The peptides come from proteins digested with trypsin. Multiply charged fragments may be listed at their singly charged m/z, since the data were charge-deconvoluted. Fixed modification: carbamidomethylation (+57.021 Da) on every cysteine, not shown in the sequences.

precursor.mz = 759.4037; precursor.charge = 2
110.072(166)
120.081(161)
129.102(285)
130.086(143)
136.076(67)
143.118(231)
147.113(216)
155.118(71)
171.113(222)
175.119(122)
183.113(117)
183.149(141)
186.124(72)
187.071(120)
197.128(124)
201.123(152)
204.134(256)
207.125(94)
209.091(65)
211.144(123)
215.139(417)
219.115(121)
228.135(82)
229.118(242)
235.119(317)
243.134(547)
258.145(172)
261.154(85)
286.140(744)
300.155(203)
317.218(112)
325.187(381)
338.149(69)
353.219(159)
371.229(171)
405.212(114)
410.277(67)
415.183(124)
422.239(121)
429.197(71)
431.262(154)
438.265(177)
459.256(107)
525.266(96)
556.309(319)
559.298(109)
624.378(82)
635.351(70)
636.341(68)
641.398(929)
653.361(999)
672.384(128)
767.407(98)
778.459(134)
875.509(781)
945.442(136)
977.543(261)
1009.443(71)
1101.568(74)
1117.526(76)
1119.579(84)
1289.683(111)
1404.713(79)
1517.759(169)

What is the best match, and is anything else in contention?
IDGLEDPHPLNLGK
Assignment confidence: 0.99

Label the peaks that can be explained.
{"immonium H": 110.072, "y1-H2O": 129.102, "y1-NH3": 130.086, "y1": 147.113, "y2-H2O": 186.124, "a2": 201.123, "y2": 204.134, "b2": 229.118, "a3": 258.145, "b3": 286.140, "internal-GLE": 300.155, "y3": 317.218, "internal-PLN": 325.187, "internal-DGLE": 415.183, "y4": 431.262, "internal-PHPLN": 559.298, "y12-H2O++": 636.341, "y6": 641.398, "internal-PHPLNL": 672.384, "y7": 778.459, "y8": 875.509, "y10-H2O": 1101.568, "y10": 1119.579, "y12": 1289.683, "y13": 1404.713}

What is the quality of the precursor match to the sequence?
Error in ppm: +2.8 (calculated m/z 759.4016).

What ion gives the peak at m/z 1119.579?
Peak at m/z 1119.579, assigned y10: the last 10 residues (EDPHPLNLGK), charge 1+.